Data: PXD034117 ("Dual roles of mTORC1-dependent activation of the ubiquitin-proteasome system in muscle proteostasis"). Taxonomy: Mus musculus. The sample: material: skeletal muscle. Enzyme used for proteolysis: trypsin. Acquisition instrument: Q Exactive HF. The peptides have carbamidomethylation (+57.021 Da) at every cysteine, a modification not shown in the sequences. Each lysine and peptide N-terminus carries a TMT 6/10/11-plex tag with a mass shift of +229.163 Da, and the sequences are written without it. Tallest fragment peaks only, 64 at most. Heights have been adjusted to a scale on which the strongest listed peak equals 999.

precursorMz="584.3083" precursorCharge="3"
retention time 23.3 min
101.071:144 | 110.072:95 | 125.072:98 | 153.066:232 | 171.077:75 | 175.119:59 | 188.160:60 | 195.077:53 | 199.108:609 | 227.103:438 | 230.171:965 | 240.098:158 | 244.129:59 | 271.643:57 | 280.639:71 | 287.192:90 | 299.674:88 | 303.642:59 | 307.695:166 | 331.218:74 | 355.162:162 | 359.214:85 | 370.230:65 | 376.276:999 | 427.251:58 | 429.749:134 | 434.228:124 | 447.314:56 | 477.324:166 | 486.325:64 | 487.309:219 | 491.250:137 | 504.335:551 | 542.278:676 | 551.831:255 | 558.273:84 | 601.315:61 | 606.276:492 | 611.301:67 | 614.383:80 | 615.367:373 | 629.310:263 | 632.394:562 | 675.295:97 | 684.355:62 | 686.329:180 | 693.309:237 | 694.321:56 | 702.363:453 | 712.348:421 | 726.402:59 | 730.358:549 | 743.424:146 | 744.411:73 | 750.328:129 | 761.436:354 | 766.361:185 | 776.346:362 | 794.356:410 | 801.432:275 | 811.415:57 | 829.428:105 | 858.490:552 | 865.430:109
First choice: GM(ox)GDSTVPEQQK (0.99)
Chemical formula: C67[13C]8H125N17[15N]2O26S | Precursor mass error: +3.3 ppm | Share of listed intensity explained: 72% | Bonds covered: 11 of 11 | Protein: Carnitine O-acetyltransferase (Crat, P47934)
Peak labels:
101.071:144 = imm Q | 110.072:95 = n/a | 125.072:98 = n/a | 153.066:232 = n/a | 171.077:75 = n/a | 175.119:59 = n/a | 188.160:60 = n/a | 195.077:53 = n/a | 199.108:609 = internal PE-CO | 227.103:438 = internal PE | 230.171:965 = tag ion | 240.098:158 = n/a | 244.129:59 = n/a | 271.643:57 = n/a | 280.639:71 = n/a | 287.192:90 = b1 | 299.674:88 = n/a | 303.642:59 = n/a | 307.695:166 = n/a | 331.218:74 = n/a | 355.162:162 = internal PEQ | 359.214:85 = n/a | 370.230:65 = b2-CH4SO | 376.276:999 = y1 | 427.251:58 = b3-CH4SO | 429.749:134 = y5(2+) | 434.228:124 = b2 | 447.314:56 = n/a | 477.324:166 = n/a | 486.325:64 = y2-H2O | 487.309:219 = y2-NH3 | 491.250:137 = b3 | 504.335:551 = y2 | 542.278:676 = b4-CH4SO | 551.831:255 = n/a | 558.273:84 = n/a | 601.315:61 = n/a | 606.276:492 = b4 | 611.301:67 = n/a | 614.383:80 = y3-H2O | 615.367:373 = y3-NH3 | 629.310:263 = b5-CH4SO | 632.394:562 = y3 | 675.295:97 = b5-H2O | 684.355:62 = n/a | 686.329:180 = n/a | 693.309:237 = b5 | 694.321:56 = n/a | 702.363:453 = n/a | 712.348:421 = n/a | 726.402:59 = n/a | 730.358:549 = b6-CH4SO | 743.424:146 = y4-H2O | 744.411:73 = y4-NH3 | 750.328:129 = n/a | 761.436:354 = y4 | 766.361:185 = a6 | 776.346:362 = b6-H2O | 794.356:410 = b6 | 801.432:275 = n/a | 811.415:57 = n/a | 829.428:105 = b7-CH4SO | 858.490:552 = y5 | 865.430:109 = n/a